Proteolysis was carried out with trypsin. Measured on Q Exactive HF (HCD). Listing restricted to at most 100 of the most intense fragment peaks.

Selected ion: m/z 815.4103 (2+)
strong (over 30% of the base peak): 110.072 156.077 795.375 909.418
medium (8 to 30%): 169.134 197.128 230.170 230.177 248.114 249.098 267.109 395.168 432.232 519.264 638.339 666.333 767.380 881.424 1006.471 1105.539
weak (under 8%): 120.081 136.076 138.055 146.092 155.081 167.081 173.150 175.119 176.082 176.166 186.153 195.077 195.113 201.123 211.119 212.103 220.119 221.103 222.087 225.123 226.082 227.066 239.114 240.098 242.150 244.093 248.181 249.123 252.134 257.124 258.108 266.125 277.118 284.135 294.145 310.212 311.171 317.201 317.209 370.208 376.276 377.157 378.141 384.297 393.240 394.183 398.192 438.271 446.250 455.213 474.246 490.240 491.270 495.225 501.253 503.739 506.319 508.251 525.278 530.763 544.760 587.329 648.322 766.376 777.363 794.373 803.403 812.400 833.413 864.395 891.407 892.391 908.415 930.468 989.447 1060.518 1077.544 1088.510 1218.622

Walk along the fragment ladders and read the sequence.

Charge 2+ and m/z 815.4103 put the neutral mass of the precursor at 1628.806 Da.

y series, read from the C-terminus, starting from water plus a proton (19.018):
y1 156.077: +137.059 = H
y2 284.135: +128.058 = Q
y4 525.278: +241.143 = a gap consistent with L/I + Q
Whole peptide (MH+) minus the last y ion: 1104.54 = a gap of unknown composition

b series read N-terminus first; origin at a proton (1.007):
b1 317.201: +316.194 = S with the terminal +229.16
b2 432.232: +115.031 = D
b3 519.264: +87.032 = S
b4 666.333: +147.069 = F
b5 795.375: +129.042 = E
b6 909.418: +114.043 = N
b7 1006.471: +97.053 = P
b8 1105.539: +99.068 = V
b9 1218.622: +113.083 = L/I
Between the last b ion and the whole peptide (MH+ - H2O): 393.18 = a gap of unknown composition

From b 1218.622, y 284.135 and the neutral mass: 128.06 = Q

This spectrum was matched to [TMT6plex]-SDSFENPVLQQH, which has a computed mass of 1628.800 Da. Telling L from I takes more than these masses.

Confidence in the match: 0.99
Annotated peaks:
* 909.418 = b6
* 156.077 = y1
* 110.072 = immonium H
* 795.375 = b5
* 666.333 = b4
* 267.109 = y2-17
* 1006.471 = b7
* 169.134 = int PV-28
* 1105.539 = b8
* 519.264 = b3
* 432.232 = b2
* 638.339 = a4
* 881.424 = a6
* 230.170 = tag ion
* 767.380 = a5
* 395.168 = y3-17
* 197.128 = int PV
* 242.150 = int LQ
* 266.125 = y2-18
* 891.407 = b6-18
* 120.081 = immonium F
* 892.391 = b6-17
* 1077.544 = a8
* 394.183 = y3-18
* 226.082 = int EN-18
* 284.135 = y2
* 244.093 = int EN
* 1218.622 = b9
* 257.124 = int QQ
* 525.278 = y4
* 212.103 = int NP
* 648.322 = b4-18
* 277.118 = int FE
* 438.271 = int PVLQ
* 501.253 = b3-18
* 310.212 = int PVL
* 1088.510 = b8-17
* 311.171 = int NPV
* 777.363 = b5-18
* 491.270 = a3
* 508.251 = y4-17
* 317.201 = b1
* 370.208 = int LQQ
* 989.447 = b7-17
* 249.123 = int FE-28